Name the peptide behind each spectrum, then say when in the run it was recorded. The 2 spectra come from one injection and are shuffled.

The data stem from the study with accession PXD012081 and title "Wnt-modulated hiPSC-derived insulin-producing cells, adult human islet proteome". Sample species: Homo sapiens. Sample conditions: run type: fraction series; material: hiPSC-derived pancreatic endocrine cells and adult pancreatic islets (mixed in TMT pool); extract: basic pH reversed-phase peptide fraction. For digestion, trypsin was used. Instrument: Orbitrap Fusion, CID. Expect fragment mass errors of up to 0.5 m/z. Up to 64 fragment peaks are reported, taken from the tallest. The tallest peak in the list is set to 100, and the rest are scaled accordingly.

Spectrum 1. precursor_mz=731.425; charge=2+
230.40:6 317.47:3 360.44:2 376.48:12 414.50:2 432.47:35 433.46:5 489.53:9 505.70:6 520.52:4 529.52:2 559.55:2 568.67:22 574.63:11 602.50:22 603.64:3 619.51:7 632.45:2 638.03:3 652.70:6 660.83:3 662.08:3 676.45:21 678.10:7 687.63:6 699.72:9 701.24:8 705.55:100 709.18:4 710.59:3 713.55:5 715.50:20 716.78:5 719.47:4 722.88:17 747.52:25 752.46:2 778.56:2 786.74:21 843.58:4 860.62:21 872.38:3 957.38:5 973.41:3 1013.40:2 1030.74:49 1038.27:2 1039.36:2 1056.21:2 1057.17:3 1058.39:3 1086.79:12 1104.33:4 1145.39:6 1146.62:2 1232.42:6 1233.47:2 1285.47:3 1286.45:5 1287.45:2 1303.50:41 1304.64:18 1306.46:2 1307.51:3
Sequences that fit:
* (tmt)-SDGLLAGNEK(tmt) [fairly high]
Annotation:
b1	317.47
y1	376.48
b2-H2O	414.50
b2	432.47
b2 13C	433.46
b3	489.53
a4	574.63
b4	602.50
b4 13C	603.64
y3	619.51
y4	676.45
a5	687.63
b5	715.50
p-H2O²⁺	722.88
y5	747.52
b6	786.74
y6	860.62
y8	1030.74
b9	1086.79
RT: 39.8 min

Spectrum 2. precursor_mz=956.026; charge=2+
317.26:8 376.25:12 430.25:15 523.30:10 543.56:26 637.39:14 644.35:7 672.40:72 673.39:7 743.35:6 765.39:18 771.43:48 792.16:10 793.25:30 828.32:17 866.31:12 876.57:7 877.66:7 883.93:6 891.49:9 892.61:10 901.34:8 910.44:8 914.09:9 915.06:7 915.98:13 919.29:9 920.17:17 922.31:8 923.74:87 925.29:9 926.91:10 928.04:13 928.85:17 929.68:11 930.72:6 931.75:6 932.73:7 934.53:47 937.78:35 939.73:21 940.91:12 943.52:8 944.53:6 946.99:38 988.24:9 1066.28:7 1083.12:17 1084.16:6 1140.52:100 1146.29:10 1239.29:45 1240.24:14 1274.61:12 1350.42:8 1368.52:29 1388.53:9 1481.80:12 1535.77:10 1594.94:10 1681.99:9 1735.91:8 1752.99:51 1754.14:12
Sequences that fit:
* (tmt)-SLLEVGC(cam)GTGANFK(tmt) [high]
Annotation:
b1	317.26
y1	376.25
b2	430.25
y2	523.30
b3	543.56
y3	637.39
a4	644.35
b4	672.40
b4 13C	673.39
a5	743.35
y5	765.39
b5	771.43
b6	828.32
y6	866.31
y7	923.74
p-H2O²⁺	946.99
b7	988.24
y8-NH3	1066.28
y9	1140.52
y10	1239.29
y10 13C	1240.24
b11	1274.61
y11	1368.52
b12	1388.53
y12	1481.80
b13	1535.77
y13	1594.94
RT: 115.5 min